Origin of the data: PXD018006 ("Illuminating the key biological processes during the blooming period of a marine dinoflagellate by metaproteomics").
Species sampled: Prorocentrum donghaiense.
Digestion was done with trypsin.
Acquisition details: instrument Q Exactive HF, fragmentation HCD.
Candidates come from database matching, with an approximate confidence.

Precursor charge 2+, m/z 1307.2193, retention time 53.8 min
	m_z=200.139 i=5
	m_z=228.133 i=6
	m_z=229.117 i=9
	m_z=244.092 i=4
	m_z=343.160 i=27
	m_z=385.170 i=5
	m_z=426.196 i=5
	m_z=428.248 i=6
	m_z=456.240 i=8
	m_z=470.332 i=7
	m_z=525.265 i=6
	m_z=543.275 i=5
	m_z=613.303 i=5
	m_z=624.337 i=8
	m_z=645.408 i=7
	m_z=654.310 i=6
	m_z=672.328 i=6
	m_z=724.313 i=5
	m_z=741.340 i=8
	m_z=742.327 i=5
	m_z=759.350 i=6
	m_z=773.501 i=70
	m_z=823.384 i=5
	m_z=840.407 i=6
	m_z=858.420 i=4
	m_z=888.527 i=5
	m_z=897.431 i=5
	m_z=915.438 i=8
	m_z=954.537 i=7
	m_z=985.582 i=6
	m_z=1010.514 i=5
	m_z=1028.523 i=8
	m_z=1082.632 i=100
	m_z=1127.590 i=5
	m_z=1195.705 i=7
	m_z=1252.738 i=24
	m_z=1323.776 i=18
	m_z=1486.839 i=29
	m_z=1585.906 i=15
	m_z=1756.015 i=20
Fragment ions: none
Possible identities: unidentified
Neutral mass: 2612.424 Da